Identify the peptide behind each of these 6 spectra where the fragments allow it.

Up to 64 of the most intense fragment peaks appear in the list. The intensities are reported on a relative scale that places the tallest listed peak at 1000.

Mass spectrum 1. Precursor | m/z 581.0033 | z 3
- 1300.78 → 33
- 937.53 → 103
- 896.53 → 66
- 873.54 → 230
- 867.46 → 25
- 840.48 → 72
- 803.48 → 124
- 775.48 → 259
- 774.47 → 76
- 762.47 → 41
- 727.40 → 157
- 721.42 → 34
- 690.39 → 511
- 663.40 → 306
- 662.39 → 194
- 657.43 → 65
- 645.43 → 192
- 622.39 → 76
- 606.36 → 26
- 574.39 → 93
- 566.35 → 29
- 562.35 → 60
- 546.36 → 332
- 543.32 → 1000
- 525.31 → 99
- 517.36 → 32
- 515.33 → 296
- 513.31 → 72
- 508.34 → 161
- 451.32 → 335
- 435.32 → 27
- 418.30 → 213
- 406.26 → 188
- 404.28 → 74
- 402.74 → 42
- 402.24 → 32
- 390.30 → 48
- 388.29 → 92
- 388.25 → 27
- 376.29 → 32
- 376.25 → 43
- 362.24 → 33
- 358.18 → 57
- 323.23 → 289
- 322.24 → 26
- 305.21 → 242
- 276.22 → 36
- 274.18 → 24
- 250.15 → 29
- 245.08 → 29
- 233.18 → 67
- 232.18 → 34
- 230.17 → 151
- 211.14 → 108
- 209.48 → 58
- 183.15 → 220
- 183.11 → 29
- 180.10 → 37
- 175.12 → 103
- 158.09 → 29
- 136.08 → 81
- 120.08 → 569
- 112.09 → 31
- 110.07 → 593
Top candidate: [+304.2071]-LQVEVDENGK[+304.2071] selected as M+2
Estimated confidence: 0.98
Other contenders: -
Peak identities:
- 1300.78 → 33 ?
- 937.53 → 103 ?
- 896.53 → 66 ?
- 873.54 → 230 b(5)
- 867.46 → 25 ?
- 840.48 → 72 ?
- 803.48 → 124 ?
- 775.48 → 259 b(4) isotope
- 774.47 → 76 b(4)
- 762.47 → 41 ?
- 727.40 → 157 ?
- 721.42 → 34 ?
- 690.39 → 511 ?
- 663.40 → 306 ?
- 662.39 → 194 ?
- 657.43 → 65 ?
- 645.43 → 192 b(3)
- 622.39 → 76 y(3)
- 606.36 → 26 ?
- 574.39 → 93 ?
- 566.35 → 29 ?
- 562.35 → 60 ?
- 546.36 → 332 b(2)
- 543.32 → 1000 ?
- 525.31 → 99 ?
- 517.36 → 32 ?
- 515.33 → 296 ?
- 513.31 → 72 ?
- 508.34 → 161 y(2)
- 451.32 → 335 y(1)
- 435.32 → 27 ?
- 418.30 → 213 b(1)
- 406.26 → 188 ?
- 404.28 → 74 ?
- 402.74 → 42 ?
- 402.24 → 32 ?
- 390.30 → 48 a(1)
- 388.29 → 92 ?
- 388.25 → 27 ?
- 376.29 → 32 ?
- 376.25 → 43 ?
- 362.24 → 33 ?
- 358.18 → 57 ?
- 323.23 → 289 ?
- 322.24 → 26 ?
- 305.21 → 242 cleaved tag
- 276.22 → 36 ?
- 274.18 → 24 ?
- 250.15 → 29 ?
- 245.08 → 29 ?
- 233.18 → 67 ?
- 232.18 → 34 ?
- 230.17 → 151 ?
- 211.14 → 108 ?
- 209.48 → 58 ?
- 183.15 → 220 ?
- 183.11 → 29 ?
- 180.10 → 37 ?
- 175.12 → 103 ?
- 158.09 → 29 ?
- 136.08 → 81 ?
- 120.08 → 569 ?
- 112.09 → 31 ?
- 110.07 → 593 ?
Further peaks fit a co-eluting peptide: [+304.2071]-THFLPLM[+15.9949]EK[+304.2071], charge 3, m/z 580.67; its peaks: 543.32 [b(2)], 690.39 [b(3)], 727.40 [y(3)], 803.48 [b(4)], 840.48 [y(4)], 937.53 [y(5)]

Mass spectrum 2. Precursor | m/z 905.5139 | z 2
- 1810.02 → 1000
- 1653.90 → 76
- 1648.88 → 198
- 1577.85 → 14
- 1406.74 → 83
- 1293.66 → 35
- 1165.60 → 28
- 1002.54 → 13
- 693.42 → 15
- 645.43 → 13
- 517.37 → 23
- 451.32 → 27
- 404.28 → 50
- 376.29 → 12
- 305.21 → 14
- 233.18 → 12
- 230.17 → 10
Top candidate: [+304.2071]-VIQYFAS[-18.0106]IAAIGDR
Estimated confidence: 0.15
Other contenders: [+304.2071]-VIQYFASIAAIGD[-18.0106]R (0.15)
Positional isomers that this scan does not fully resolve.
Peak identities for the first candidate:
- 1810.02 → 1000 prec
- 1653.90 → 76 ?
- 1648.88 → 198 ?
- 1577.85 → 14 ?
- 1406.74 → 83 y(13)
- 1293.66 → 35 y(12)
- 1165.60 → 28 y(11)
- 1002.54 → 13 y(10)
- 693.42 → 15 ?
- 645.43 → 13 b(3)
- 517.37 → 23 b(2)
- 451.32 → 27 ?
- 404.28 → 50 b(1)
- 376.29 → 12 a(1)
- 305.21 → 14 cleaved tag
- 233.18 → 12 ?
- 230.17 → 10 ?

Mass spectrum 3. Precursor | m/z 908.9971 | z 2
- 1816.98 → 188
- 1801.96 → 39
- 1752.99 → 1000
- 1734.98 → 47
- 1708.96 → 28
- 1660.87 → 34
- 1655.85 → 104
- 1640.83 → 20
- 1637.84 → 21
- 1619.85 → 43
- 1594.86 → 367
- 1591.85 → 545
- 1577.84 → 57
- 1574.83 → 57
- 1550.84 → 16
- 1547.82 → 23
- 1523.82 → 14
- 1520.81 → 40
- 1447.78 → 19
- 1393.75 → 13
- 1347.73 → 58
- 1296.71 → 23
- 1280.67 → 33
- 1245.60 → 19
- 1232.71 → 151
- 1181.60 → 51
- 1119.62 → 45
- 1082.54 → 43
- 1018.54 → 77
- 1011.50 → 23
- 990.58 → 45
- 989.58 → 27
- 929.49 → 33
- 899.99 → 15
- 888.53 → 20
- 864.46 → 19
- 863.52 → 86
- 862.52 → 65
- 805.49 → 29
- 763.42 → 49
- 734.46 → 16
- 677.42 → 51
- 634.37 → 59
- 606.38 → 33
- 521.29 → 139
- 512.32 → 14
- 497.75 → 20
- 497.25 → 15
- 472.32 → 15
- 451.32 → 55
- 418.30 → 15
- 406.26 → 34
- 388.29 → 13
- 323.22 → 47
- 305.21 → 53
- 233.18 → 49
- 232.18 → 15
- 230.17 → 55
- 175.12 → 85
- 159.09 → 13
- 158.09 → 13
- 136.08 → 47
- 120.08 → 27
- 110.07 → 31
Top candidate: [+304.2071]-TDIETM[+15.9949]AYVLLAR selected as M+1
Estimated confidence: 0.90
Other contenders: -
Peak identities:
- 1816.98 → 188 ?
- 1801.96 → 39 ?
- 1752.99 → 1000 ?
- 1734.98 → 47 ?
- 1708.96 → 28 ?
- 1660.87 → 34 ?
- 1655.85 → 104 ?
- 1640.83 → 20 ?
- 1637.84 → 21 ?
- 1619.85 → 43 ?
- 1594.86 → 367 ?
- 1591.85 → 545 ?
- 1577.84 → 57 ?
- 1574.83 → 57 ?
- 1550.84 → 16 ?
- 1547.82 → 23 ?
- 1523.82 → 14 ?
- 1520.81 → 40 ?
- 1447.78 → 19 ?
- 1393.75 → 13 b(10)-CH4SO
- 1347.73 → 58 ?
- 1296.71 → 23 ?
- 1280.67 → 33 b(9)-CH4SO
- 1245.60 → 19 b(8)
- 1232.71 → 151 ?
- 1181.60 → 51 b(8)-CH4SO
- 1119.62 → 45 ?
- 1082.54 → 43 b(7)
- 1018.54 → 77 b(7)-CH4SO
- 1011.50 → 23 b(6)
- 990.58 → 45 y(9)-CH4SO isotope
- 989.58 → 27 y(9)-CH4SO
- 929.49 → 33 ?
- 899.99 → 15 prec-NH3 2+
- 888.53 → 20 y(8)-CH4SO
- 864.46 → 19 b(5)
- 863.52 → 86 ?
- 862.52 → 65 ?
- 805.49 → 29 y(7)
- 763.42 → 49 b(4)
- 734.46 → 16 y(6)
- 677.42 → 51 ?
- 634.37 → 59 b(3)
- 606.38 → 33 a(3)
- 521.29 → 139 b(2)
- 512.32 → 14 ?
- 497.75 → 20 ?
- 497.25 → 15 ?
- 472.32 → 15 y(4)
- 451.32 → 55 ?
- 418.30 → 15 ?
- 406.26 → 34 b(1)
- 388.29 → 13 ?
- 323.22 → 47 ?
- 305.21 → 53 cleaved tag
- 233.18 → 49 ?
- 232.18 → 15 ?
- 230.17 → 55 ?
- 175.12 → 85 y(1)
- 159.09 → 13 ?
- 158.09 → 13 y(1)-NH3
- 136.08 → 47 immonium Y
- 120.08 → 27 ?
- 110.07 → 31 ?

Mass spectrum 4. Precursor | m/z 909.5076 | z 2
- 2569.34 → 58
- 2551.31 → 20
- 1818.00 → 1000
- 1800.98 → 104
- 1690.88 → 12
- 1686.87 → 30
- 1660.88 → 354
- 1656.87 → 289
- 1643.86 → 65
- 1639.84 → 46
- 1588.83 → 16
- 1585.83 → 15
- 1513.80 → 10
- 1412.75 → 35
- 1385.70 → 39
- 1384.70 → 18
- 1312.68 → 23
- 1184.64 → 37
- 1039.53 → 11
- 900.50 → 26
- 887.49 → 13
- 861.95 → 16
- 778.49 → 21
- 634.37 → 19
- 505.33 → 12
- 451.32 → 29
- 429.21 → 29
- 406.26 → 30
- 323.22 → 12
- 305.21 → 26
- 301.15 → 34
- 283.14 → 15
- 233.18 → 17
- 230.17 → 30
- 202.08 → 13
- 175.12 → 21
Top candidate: [+304.2071]-TVEFEENGRK[+304.2071] selected as M+1
Estimated confidence: 0.80
Other contenders: -
Peak identities:
- 2569.34 → 58 ?
- 2551.31 → 20 ?
- 1818.00 → 1000 ?
- 1800.98 → 104 ?
- 1690.88 → 12 ?
- 1686.87 → 30 ?
- 1660.88 → 354 ?
- 1656.87 → 289 ?
- 1643.86 → 65 ?
- 1639.84 → 46 ?
- 1588.83 → 16 ?
- 1585.83 → 15 ?
- 1513.80 → 10 ?
- 1412.75 → 35 ?
- 1385.70 → 39 ?
- 1384.70 → 18 ?
- 1312.68 → 23 y(8)
- 1184.64 → 37 ?
- 1039.53 → 11 b(6)
- 900.50 → 26 ?
- 887.49 → 13 ?
- 861.95 → 16 ?
- 778.49 → 21 y(4)
- 634.37 → 19 b(3)
- 505.33 → 12 b(2)
- 451.32 → 29 y(1)
- 429.21 → 29 ?
- 406.26 → 30 b(1)
- 323.22 → 12 ?
- 305.21 → 26 cleaved tag
- 301.15 → 34 ?
- 283.14 → 15 ?
- 233.18 → 17 ?
- 230.17 → 30 ?
- 202.08 → 13 ?
- 175.12 → 21 ?

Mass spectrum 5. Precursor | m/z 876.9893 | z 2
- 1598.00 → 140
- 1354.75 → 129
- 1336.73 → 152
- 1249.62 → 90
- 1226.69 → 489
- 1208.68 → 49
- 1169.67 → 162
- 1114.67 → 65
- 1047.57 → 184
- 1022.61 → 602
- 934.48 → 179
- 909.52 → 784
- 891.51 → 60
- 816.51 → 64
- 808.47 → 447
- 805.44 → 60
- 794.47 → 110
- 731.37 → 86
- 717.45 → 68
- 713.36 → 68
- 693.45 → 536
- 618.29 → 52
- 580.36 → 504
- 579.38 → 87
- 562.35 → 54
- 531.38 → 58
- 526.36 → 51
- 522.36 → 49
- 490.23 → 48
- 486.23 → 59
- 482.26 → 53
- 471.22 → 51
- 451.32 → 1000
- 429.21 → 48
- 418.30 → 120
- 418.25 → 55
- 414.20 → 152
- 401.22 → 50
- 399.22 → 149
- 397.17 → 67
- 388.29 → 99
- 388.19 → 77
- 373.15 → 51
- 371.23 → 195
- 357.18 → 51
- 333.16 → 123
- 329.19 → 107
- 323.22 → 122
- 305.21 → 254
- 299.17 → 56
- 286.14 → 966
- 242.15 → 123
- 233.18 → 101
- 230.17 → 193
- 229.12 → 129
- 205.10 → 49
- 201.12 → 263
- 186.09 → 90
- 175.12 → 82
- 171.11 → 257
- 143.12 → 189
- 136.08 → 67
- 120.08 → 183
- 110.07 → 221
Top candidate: GLDIQGFLTDLEK[+304.2071]
Estimated confidence: 0.99
Other contenders: -
Peak identities:
- 1598.00 → 140 ?
- 1354.75 → 129 y(9)
- 1336.73 → 152 ?
- 1249.62 → 90 ?
- 1226.69 → 489 y(8)
- 1208.68 → 49 y(8)-H2O
- 1169.67 → 162 y(7)
- 1114.67 → 65 ?
- 1047.57 → 184 ?
- 1022.61 → 602 y(6)
- 934.48 → 179 ?
- 909.52 → 784 y(5)
- 891.51 → 60 y(5)-H2O
- 816.51 → 64 ?
- 808.47 → 447 y(4)
- 805.44 → 60 ?
- 794.47 → 110 ?
- 731.37 → 86 b(7)
- 717.45 → 68 ?
- 713.36 → 68 b(7)-H2O
- 693.45 → 536 y(3)
- 618.29 → 52 ?
- 580.36 → 504 y(2)
- 579.38 → 87 ?
- 562.35 → 54 y(2)-H2O
- 531.38 → 58 ?
- 526.36 → 51 ?
- 522.36 → 49 ?
- 490.23 → 48 ?
- 486.23 → 59 ?
- 482.26 → 53 ?
- 471.22 → 51 ?
- 451.32 → 1000 y(1)
- 429.21 → 48 ?
- 418.30 → 120 ?
- 418.25 → 55 ?
- 414.20 → 152 int. DIQG
- 401.22 → 50 ?
- 399.22 → 149 b(4)
- 397.17 → 67 ?
- 388.29 → 99 ?
- 388.19 → 77 ?
- 373.15 → 51 ?
- 371.23 → 195 a(4)
- 357.18 → 51 int. DIQ
- 333.16 → 123 int. QGF
- 329.19 → 107 ?
- 323.22 → 122 ?
- 305.21 → 254 cleaved tag
- 299.17 → 56 int. IQG
- 286.14 → 966 b(3)
- 242.15 → 123 int. IQ
- 233.18 → 101 ?
- 230.17 → 193 ?
- 229.12 → 129 int. LD
- 205.10 → 49 int. GF
- 201.12 → 263 int. LD-CO
- 186.09 → 90 int. QG
- 175.12 → 82 ?
- 171.11 → 257 b(2)
- 143.12 → 189 a(2)
- 136.08 → 67 ?
- 120.08 → 183 immonium F
- 110.07 → 221 ?

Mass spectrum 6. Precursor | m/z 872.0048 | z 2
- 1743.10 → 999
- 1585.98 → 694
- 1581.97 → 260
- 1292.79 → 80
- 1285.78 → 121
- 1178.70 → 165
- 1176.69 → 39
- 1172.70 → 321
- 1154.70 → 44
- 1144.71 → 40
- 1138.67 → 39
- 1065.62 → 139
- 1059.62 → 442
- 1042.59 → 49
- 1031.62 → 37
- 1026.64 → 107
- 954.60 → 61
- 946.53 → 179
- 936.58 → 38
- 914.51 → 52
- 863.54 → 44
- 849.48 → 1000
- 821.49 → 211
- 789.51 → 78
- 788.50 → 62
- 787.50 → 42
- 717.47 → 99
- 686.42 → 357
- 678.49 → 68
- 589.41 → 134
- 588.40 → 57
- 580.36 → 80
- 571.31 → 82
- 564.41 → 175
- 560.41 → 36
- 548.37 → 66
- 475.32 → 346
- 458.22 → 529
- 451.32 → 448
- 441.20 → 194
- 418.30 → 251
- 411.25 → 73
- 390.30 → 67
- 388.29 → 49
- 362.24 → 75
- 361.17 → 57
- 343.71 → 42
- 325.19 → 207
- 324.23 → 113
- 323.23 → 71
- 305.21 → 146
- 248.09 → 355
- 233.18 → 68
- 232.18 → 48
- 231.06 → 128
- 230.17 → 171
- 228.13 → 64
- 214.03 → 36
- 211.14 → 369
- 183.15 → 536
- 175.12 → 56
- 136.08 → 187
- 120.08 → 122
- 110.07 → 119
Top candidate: [+304.2071]-LGPNYPILLPLND
Estimated confidence: 0.99
Other contenders: -
Peak identities:
- 1743.10 → 999 ?
- 1585.98 → 694 ?
- 1581.97 → 260 ?
- 1292.79 → 80 ?
- 1285.78 → 121 b(9)
- 1178.70 → 165 ?
- 1176.69 → 39 ?
- 1172.70 → 321 b(8)
- 1154.70 → 44 ?
- 1144.71 → 40 a(8)
- 1138.67 → 39 ?
- 1065.62 → 139 ?
- 1059.62 → 442 b(7)
- 1042.59 → 49 b(7)-NH3
- 1031.62 → 37 a(7)
- 1026.64 → 107 ?
- 954.60 → 61 ?
- 946.53 → 179 b(6)
- 936.58 → 38 ?
- 914.51 → 52 ?
- 863.54 → 44 ?
- 849.48 → 1000 b(5)
- 821.49 → 211 a(5)
- 789.51 → 78 ?
- 788.50 → 62 ?
- 787.50 → 42 ?
- 717.47 → 99 ?
- 686.42 → 357 b(4)
- 678.49 → 68 ?
- 589.41 → 134 ?
- 588.40 → 57 ?
- 580.36 → 80 ?
- 571.31 → 82 y(5)
- 564.41 → 175 ?
- 560.41 → 36 ?
- 548.37 → 66 ?
- 475.32 → 346 b(2)
- 458.22 → 529 y(4)
- 451.32 → 448 ?
- 441.20 → 194 y(4)-NH3
- 418.30 → 251 b(1)
- 411.25 → 73 ?
- 390.30 → 67 a(1)
- 388.29 → 49 ?
- 362.24 → 75 ?
- 361.17 → 57 y(3)
- 343.71 → 42 ?
- 325.19 → 207 int. PLN
- 324.23 → 113 int. PIL
- 323.23 → 71 ?
- 305.21 → 146 cleaved tag
- 248.09 → 355 y(2)
- 233.18 → 68 ?
- 232.18 → 48 ?
- 231.06 → 128 y(2)-NH3
- 230.17 → 171 ?
- 228.13 → 64 int. LN
- 214.03 → 36 ?
- 211.14 → 369 int. PI
- 183.15 → 536 int. PI-CO
- 175.12 → 56 ?
- 136.08 → 187 immonium Y
- 120.08 → 122 ?
- 110.07 → 119 ?

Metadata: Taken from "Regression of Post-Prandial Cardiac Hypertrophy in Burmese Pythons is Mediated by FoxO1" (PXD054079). The sample was taken from Python bivittatus. Proteins were subjected to digestion with trypsin. Mass spectrometer: Q Exactive HF-X. Processing: isotope clusters collapsed and converted to charge 1; other peaks left as measured.